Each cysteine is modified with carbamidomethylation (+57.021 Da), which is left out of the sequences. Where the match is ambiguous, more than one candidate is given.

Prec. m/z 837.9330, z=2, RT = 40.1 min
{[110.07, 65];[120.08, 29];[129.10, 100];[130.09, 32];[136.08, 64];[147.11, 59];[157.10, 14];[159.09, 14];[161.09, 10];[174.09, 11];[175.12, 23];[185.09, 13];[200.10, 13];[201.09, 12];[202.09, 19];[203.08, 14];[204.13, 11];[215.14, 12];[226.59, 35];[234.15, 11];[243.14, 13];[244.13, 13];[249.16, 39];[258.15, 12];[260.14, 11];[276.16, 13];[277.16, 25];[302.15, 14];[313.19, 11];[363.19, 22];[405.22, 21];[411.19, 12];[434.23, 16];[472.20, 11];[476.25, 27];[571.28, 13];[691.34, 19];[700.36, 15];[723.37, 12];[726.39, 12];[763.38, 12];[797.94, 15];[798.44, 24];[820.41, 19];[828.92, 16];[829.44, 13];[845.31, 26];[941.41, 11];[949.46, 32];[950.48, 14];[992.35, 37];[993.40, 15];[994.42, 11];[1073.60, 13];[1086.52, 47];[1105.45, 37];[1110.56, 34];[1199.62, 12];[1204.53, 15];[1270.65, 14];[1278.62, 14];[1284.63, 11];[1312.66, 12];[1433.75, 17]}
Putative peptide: YLQALHWETVASEK
Conf.: very strong, 99%
Other possibilities: nothing close
Chemical formula: C77H115N19O23
Mass error: +6.0 ppm
Intensity explained: 53%
Backbone bonds with an ion: 10 of 13
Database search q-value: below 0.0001
Taxon: Arabidopsis thaliana
Residues the ladder does not order: Y1-L2, E8-V10
Peak identities: 147.11 y1 | 276.16 y2 | 363.19 y3 | 434.23 y4 | 763.38 y7 | 949.46 y8 | 1086.52 y9 | 1199.62 y10 | 1270.65 y11 | 277.16 b2 | 405.22 b3 | 476.25 b4 | 726.39 b6 | 1312.66 b11 | 700.36 b12 2+ | 129.10 y1-H2O | 130.09 y1-NH3 | 258.15 y2-H2O | 691.34 b12-H2O 2+ | 249.16 a2 | 828.92 p-H2O 2+ | 200.10 int. QA | 313.19 int. LQA | 110.07 immonium H | 136.08 immonium Y | 159.09 immonium W

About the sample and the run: Sample source (organism): Arabidopsis thaliana. The study asks how state transitions affect thylakoid protein turnover in Arabidopsis. In vivo 15N labelling was used to measure turnover rates in wild type Col-0 and in stn7-1 and tap38-1 knockout mutants, which are locked in State I and State II respectively. Only two wild-type runs, at labelling time points T0 and T1, are present here. Experimental condition: strain: Col-0; genotype: wild type; treatment: 15N metabolic labelling. Digested with trypsin. Acquisition: HCD on Orbitrap Exploris 240.